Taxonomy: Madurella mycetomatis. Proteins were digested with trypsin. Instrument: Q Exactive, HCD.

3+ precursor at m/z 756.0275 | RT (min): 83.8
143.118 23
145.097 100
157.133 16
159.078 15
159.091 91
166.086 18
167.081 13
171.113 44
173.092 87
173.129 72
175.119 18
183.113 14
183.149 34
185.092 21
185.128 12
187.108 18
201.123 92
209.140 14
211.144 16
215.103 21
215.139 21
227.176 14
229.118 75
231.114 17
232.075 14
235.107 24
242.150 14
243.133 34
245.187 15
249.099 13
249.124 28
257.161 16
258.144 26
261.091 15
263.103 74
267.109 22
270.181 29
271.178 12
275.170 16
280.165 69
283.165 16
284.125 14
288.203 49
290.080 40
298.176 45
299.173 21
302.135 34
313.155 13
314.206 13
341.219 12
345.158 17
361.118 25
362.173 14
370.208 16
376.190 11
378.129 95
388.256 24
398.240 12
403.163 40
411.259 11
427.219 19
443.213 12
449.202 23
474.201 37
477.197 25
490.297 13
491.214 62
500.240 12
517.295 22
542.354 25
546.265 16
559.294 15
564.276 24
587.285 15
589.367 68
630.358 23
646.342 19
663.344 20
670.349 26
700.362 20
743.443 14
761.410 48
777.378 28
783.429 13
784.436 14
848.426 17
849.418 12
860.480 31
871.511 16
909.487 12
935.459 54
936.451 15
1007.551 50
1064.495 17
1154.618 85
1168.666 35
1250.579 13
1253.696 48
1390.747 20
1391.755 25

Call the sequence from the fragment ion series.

The precursor m/z of 756.0275 at charge 3+ translates to a neutral mass of 2265.061 Da.

y series, reading in from the C-terminus, initial value water plus a proton (19.018):
y2 275.170: +256.152 = a gap that could be K + Q
y3 388.256: +113.086 = L/I
y4 517.295: +129.039 = E
y5 646.342: +129.047 = E
y6 777.378: +131.036 = M
y7 848.426: +71.048 = A
y8 935.459: +87.033 = S
y9 1064.495: +129.036 = E
y10 1250.579: +186.084 = W
Gap from the last y ion to MH+: 1015.49 = an unread stretch

Start at 1.007 (a proton) and follow the b series from the N-terminus:
b2 185.128: +184.121 = a gap that could be A + L/I
b3 345.158: +160.030 = C(+57.02)
b4 474.201: +129.043 = E
b5 587.285: +113.084 = L/I
b6 700.362: +113.077 = L/I

Across the two ladders, b 700.362 to the complement of y 1250.579: 316.13 = a gap that could be C(+57.02) + R

Combined: (184.121 Da)C(+57.02)ELL(316.13 Da)WESAMEEL(256.152 Da). These steps give only the mass of each gap. L is written for L/I.

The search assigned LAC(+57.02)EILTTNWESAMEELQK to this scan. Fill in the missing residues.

184.121: LA, 184.121 by calculation
316.13: TTN, 316.138 by calculation
256.152: QK, 256.154 by calculation
Total: 2265.066 Da calculated, 2265.061 Da from the precursor.

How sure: 0.99
Fragment matches: [(159.091, "imm. W"), (935.459, "y8"), (474.201, "b4"), (777.378, "y6"), (258.144, "y2-NH3"), (388.256, "y3"), (517.295, "y4"), (700.362, "b6"), (646.342, "y5"), (345.158, "b3"), (1064.495, "y9"), (848.426, "y7"), (275.170, "y2"), (157.133, "a2"), (257.161, "y2-H2O"), (559.294, "a5"), (587.285, "b5"), (1250.579, "y10"), (185.128, "b2")]